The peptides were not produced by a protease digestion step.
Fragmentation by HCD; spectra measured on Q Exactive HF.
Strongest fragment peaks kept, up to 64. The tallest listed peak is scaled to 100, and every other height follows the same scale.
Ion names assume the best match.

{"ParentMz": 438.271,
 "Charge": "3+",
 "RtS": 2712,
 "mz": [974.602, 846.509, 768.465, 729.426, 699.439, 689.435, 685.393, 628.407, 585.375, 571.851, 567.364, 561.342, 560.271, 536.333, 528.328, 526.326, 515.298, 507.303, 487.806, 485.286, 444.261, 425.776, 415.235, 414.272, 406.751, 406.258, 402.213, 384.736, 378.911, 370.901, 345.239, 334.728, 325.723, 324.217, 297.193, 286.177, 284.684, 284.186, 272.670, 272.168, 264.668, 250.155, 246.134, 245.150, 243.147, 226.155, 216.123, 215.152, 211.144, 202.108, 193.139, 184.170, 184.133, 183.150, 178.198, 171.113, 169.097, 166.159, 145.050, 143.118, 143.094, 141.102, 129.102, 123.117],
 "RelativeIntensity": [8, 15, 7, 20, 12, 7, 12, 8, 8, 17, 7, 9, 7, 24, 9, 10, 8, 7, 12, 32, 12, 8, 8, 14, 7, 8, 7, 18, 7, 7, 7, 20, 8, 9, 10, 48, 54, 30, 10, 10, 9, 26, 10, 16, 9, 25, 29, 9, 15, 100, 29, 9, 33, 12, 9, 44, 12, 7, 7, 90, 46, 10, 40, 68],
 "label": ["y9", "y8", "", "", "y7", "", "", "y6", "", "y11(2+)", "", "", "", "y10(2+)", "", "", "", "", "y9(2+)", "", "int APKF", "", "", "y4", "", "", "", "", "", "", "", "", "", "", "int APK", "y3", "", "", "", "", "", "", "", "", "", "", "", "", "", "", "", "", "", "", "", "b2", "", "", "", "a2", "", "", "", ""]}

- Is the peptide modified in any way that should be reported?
  Negative.

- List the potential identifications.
  1) AVAPKFATLKPLG (near certain, 99%)

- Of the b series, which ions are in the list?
  b2.

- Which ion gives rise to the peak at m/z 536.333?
  m/z 536.333 = y10(2+); the last 10 residues (PKFATLKPLG), charge 2+.